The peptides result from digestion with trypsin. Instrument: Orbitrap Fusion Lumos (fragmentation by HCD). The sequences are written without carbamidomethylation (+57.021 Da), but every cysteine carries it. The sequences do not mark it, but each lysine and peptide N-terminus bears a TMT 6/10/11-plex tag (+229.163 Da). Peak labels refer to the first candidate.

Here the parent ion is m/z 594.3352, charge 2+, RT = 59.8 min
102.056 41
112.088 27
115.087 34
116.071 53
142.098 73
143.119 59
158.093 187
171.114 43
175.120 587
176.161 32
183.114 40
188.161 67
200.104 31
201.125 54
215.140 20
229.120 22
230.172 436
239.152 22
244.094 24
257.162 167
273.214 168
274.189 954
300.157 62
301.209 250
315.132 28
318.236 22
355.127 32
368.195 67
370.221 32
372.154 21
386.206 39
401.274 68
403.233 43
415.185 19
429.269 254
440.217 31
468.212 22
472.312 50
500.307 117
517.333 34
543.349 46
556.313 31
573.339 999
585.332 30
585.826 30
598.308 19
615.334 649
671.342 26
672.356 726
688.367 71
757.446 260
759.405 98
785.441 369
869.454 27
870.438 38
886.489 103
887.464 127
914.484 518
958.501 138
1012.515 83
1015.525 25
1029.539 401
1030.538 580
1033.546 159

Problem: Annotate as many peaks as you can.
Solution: 175.120 y1 +R, 274.189 y2 +V, 403.233 y3 +E, 573.339 y5 +GI, 688.367 y6 +D, 759.405 y7 +A, 887.464 y8 +Q, 301.209 b1 +A, 429.269 b2 +Q, 500.307 b3 +A, 615.334 b4 +D, 672.356 b5 +G, 785.441 b6 +I, 914.484 b7 +E, 158.093 y1-NH3, 257.162 y2-NH3, 386.206 y3-NH3, 556.313 y5-NH3, 671.342 y6-NH3, 869.454 y8-H2O, 870.438 y8-NH3, 598.308 b4-NH3, 273.214 a1, 401.274 a2, 472.312 a3, 757.446 a6, 886.489 a7, 585.332 precursor-H2O 2+, 585.826 precursor-NH3 2+, 143.119 int. GI-CO, 171.114 int. GI, 200.104 int. QA, 201.125 int. EV-CO, 229.120 int. EV, 244.094 int. ADG, 300.157 int. GIE, 315.132 int. QAD, 372.154 int. QADG, 415.185 int. DGIE, 102.056 E immonium, 112.088 R-NH3 immonium, 230.172 cleaved tag

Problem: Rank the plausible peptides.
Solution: AQADGIEVR
Confidence: 0.99